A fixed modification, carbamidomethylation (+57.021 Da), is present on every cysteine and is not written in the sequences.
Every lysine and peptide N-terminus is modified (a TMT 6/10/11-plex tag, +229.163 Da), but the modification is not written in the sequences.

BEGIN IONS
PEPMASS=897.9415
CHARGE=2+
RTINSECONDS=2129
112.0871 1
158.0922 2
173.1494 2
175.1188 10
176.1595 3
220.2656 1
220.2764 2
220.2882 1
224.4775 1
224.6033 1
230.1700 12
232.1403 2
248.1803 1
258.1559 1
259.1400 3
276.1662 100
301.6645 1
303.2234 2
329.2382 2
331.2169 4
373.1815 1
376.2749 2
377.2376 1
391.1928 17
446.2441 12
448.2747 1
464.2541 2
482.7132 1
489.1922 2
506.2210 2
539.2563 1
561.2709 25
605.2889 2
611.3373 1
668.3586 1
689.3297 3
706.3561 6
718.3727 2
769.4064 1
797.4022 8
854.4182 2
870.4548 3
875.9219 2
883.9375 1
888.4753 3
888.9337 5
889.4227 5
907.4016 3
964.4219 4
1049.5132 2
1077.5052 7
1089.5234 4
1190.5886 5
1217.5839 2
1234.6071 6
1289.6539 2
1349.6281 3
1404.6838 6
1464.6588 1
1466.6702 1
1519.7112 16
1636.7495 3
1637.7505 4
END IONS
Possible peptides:
* TDDQW(+31.99)GIIVDDTR (prob. 0.90)
Modifications: dioxidation on W5
Molecular formula: C73[13C]4H120N19[15N]O29
Precursor mass error: +2.8 ppm
Explained intensity: 82%
Backbone bonds with an ion: 12 of 12
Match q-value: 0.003
Protein: WD40 repeat domain-containing protein (DQK91_09075, A0A6P1ZGB4)
Location: 332-344
Residues whose order the peaks leave open: none
Matched peaks: 276.1662 = y2, 561.2709 = b3, 391.1928 = y3, 1519.7112 = b11, 230.1700 = cleaved tag, 446.2441 = b2, 175.1188 = y1, 1077.5052 = b7, 1234.6071 = y10, 1404.6838 = b10, 889.4227 = parent-NH3++, 1190.5886 = b8, 888.9337 = parent-H2O++, 964.4219 = b6, 1089.5234 = y9-NH3, 331.2169 = b1, 259.1400 = y2-NH3, 1349.6281 = y11, 888.4753 = y8, 907.4016 = b5, 689.3297 = b4, 158.0922 = y1-NH3, 1217.5839 = y10-NH3, 489.1922 = y4-NH3, 506.2210 = y4, 1289.6539 = b9, 718.3727 = y6, 605.2889 = y5, 303.2234 = a1, 1049.5132 = a7, 1464.6588 = y12, 112.0871 = immonium R-NH3, 373.1815 = y3-H2O, 258.1559 = y2-H2O

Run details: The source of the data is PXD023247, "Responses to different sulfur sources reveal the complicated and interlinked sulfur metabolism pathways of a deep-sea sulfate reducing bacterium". The sample comes from Oceanidesulfovibrio marinus. Conditions of this sample: run type: fraction series; strain: CS1; material: cells. Digestion protease: trypsin. Mass spectrometer Q Exactive Plus, fragmentation HCD.